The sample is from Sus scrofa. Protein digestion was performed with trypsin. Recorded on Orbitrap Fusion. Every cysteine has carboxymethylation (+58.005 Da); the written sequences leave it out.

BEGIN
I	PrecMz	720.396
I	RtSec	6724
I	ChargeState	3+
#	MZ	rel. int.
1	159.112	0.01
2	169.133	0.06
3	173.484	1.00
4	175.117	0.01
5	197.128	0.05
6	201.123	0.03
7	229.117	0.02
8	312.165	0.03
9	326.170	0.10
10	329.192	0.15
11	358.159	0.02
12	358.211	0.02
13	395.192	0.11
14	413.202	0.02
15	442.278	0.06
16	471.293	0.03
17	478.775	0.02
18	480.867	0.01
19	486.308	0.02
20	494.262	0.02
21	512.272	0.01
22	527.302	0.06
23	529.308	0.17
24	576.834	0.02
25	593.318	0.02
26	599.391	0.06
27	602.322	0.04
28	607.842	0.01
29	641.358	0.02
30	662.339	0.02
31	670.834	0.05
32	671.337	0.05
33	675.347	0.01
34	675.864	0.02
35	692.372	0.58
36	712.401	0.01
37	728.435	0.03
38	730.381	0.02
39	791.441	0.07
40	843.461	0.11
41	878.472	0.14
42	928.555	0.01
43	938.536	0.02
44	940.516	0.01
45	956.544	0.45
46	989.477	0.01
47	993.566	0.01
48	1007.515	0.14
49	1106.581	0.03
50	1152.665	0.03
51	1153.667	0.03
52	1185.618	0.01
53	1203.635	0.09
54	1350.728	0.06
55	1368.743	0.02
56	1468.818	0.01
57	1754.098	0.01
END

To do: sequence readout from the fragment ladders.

The precursor, m/z 720.396 with charge state 3+, has neutral mass 2158.166 Da.

y series read C-terminus first; origin at water plus a proton (19.018):
y1 175.117: +156.099 = R
y3 329.192: +154.075 = a mass that would fit G + P
y4 442.278: +113.086 = L/I
y5 529.308: +87.030 = S
y6 692.372: +163.064 = Y
y7 791.441: +99.069 = V
y8 878.472: +87.031 = S
y9 1007.515: +129.043 = E
y10 1106.581: +99.066 = V
y11 1203.635: +97.054 = P
From the last y ion up to MH+: 955.54 = an unread stretch

Take a proton (1.007) as the start and read the b series from the N-terminus:
b2 229.117: +228.110 = a mass that would fit D + L/I, or E + V, or M + P
b3 358.159: +129.042 = E
b ion 730.381: +372.222 = an unread stretch
b ion 843.461: +113.080 = L/I
b ion 956.544: +113.083 = L/I
b ion 1152.665: +196.121 = a mass that would fit P + V
b ion 1368.743: +216.078 = a mass that would fit D + T, or E + S

Partial sequence: <228.110>E<372.222>LLPVESVYSL<154.075>R. Any L could be I.

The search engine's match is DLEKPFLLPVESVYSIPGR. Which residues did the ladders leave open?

The gap of 228.110 is DL, calculated 228.111.
The gap of 372.222 is KPF, calculated 372.216.
The gap of 154.075 is PG, calculated 154.074.
Calculated mass 2158.167 Da; observed 2158.166 Da.

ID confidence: 99%
What each peak is: internal PV-CO (169.133), y_1 (175.117), internal PV (197.128), a_2 (201.123), b_2 (229.117), y_3-NH3 (312.165), internal PVE (326.170), y_3 (329.192), b_3 (358.159), internal PFL (358.211), internal PVES (413.202), y_4 (442.278), internal PFLL (471.293), b_8++ (478.775), internal KPFL (486.308), internal PVESV (512.272), b_9++ (527.302), y_5 (529.308), b_10++ (576.834), y_11-H2O++ (593.318), y_11++ (602.322), b_11++ (641.358), y_6-NH3 (675.347), b_12-H2O++ (675.864), y_6 (692.372), b_6 (730.381), y_7 (791.441), b_7 (843.461), y_8 (878.472), a_8 (928.555), b_8-H2O (938.536), b_8 (956.544), y_9 (1007.515), y_10 (1106.581), b_10 (1152.665), b_10 13C (1153.667), y_11-H2O (1185.618), y_11 (1203.635), b_12-H2O (1350.728), b_12 (1368.743)